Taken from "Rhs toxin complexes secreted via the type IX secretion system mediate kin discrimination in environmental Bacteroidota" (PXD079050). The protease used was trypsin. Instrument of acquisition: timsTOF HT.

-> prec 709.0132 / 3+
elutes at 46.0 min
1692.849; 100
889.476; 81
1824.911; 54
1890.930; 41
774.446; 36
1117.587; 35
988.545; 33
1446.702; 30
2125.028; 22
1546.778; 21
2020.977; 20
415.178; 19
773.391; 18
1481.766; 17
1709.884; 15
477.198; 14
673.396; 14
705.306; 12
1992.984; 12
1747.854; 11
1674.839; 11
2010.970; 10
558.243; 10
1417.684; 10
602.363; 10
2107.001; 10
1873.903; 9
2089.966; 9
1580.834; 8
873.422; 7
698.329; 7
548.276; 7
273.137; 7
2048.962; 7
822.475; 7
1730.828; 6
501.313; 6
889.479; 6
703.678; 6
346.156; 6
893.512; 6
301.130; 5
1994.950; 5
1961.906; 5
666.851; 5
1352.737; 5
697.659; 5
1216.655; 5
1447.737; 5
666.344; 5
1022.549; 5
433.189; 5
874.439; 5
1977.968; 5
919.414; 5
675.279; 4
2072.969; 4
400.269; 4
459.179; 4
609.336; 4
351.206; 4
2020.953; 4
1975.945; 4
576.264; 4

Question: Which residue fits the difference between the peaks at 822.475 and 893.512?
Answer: The difference is 71.037, which corresponds to alanine (A), residue mass 71.037.

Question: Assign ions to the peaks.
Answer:
* 351.206 = y3
* 822.475 = y7
* 893.512 = y8
* 1022.549 = y9
* 1352.737 = y12
* 1481.766 = y13
* 1580.834 = y14
* 1709.884 = y15
* 1824.911 = y16
* 2010.970 = y17
* 301.130 = b2
* 1692.849 = y15-17
* 1992.984 = y17-18
* 1961.906 = b17-17
* 273.137 = a2
* 2125.028 = precursor

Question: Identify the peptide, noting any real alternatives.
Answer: NWDEVEAMKEATLKEFGK [very high, 99%]

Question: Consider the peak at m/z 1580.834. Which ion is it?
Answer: m/z 1580.834 is y14: the last 14 residues (VEAMKEATLKEFGK), charge 1+.

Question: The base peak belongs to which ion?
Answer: m/z 1692.849 is assigned as y15-17, that is, the last 15 residues (EVEAMKEATLKEFGK), charge 1+ after loss of ammonia.

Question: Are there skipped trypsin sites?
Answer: The sequence shows 2: after K9 and K14.